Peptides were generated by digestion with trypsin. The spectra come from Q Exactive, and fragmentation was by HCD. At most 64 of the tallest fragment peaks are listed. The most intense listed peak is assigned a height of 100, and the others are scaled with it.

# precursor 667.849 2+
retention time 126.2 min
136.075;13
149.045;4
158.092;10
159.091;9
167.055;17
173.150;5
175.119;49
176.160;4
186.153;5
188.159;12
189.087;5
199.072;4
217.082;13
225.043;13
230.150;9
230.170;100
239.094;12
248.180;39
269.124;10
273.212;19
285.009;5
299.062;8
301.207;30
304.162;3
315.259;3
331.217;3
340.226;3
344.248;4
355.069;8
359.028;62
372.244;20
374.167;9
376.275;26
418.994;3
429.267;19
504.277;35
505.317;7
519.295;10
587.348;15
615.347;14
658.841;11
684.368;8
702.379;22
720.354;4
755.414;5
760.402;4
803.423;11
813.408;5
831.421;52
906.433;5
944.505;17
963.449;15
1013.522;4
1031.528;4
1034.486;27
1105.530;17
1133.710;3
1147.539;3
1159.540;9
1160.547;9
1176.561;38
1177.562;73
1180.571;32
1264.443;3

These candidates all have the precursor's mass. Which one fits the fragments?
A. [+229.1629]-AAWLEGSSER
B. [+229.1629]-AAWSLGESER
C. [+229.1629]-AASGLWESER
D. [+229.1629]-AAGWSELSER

D
Tally of matched b and y ions: 8 for A, 8 for B, 8 for C and 15 for D.

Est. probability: 0.99
Peak annotations: 158.092 is y1-NH3; 159.091 is imm. W; 175.119 is y1; 230.170 is whole tag; 273.212 is a1; 301.207 is b1; 304.162 is y2; 344.248 is a2; 372.244 is b2; 374.167 is y3-NH3; 429.267 is b3; 504.277 is y4; 587.348 is a4; 615.347 is b4; 658.841 is parent-H2O++; 684.368 is b5-H2O; 702.379 is b5; 720.354 is y6; 803.423 is a6; 813.408 is b6-H2O; 831.421 is b6; 906.433 is y7; 944.505 is b7; 963.449 is y8; 1013.522 is b8-H2O; 1031.528 is b8; 1034.486 is y9